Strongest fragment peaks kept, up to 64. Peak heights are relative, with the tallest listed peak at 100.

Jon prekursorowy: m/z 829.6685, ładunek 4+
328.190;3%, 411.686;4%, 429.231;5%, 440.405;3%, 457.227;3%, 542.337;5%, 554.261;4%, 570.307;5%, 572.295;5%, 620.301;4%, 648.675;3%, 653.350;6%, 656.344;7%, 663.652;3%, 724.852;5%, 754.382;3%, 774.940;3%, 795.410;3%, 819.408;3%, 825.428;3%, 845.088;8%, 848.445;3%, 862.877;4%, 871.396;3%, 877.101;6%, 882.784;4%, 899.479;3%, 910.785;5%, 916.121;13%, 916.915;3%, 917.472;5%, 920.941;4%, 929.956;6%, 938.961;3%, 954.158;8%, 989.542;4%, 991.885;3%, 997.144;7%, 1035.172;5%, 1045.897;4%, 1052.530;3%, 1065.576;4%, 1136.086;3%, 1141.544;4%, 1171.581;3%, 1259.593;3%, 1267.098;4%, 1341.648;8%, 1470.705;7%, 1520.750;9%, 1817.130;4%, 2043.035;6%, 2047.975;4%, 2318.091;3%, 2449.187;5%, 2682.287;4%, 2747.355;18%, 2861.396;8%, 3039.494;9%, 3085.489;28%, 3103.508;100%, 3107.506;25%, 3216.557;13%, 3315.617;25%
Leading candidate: VLDELTLSKTDLEM(+15.99)QIESLNEELAYM(+15.99)KK, 0.90
Modified residues: oxidation on M14 and oxidation on M26; Molecular formula: C143H239N33O52S2; Calculated mass: 3314.6513 Da; Precursor mass error: -1.9 ppm; Matched intensity: 50%; Backbone bonds with an ion: 10 of 27; Species: Homo sapiens; Precursor neutral mass: 3314.645 Da; Residues the ladder does not order: T6-E13, M14-I16, S18-L19, N20-L23, A24-K28
Peak annotations:
328.190 b3
429.231 a4
457.227 b4
570.307 b5
620.301 y15^3
653.350 b6-18
656.344 y5
825.428 prec-17^4
916.121 y23^3
920.941 y15-18^2
929.956 y15^2
1035.172 y26^3
1136.086 b20-18^2
1141.544 y9
1341.648 y11
1470.705 y12
3039.494 y26-64
3085.489 y26-18
3103.508 y26
3216.557 y27

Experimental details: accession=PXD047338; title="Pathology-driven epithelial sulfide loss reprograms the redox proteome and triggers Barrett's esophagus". This one is from Homo sapiens. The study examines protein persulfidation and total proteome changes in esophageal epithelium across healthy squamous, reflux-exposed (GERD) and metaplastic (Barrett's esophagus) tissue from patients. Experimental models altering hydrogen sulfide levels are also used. Sample details: material: esophageal biopsy. Digestion of the proteins employed trypsin. Instrument | timsTOF Pro 2.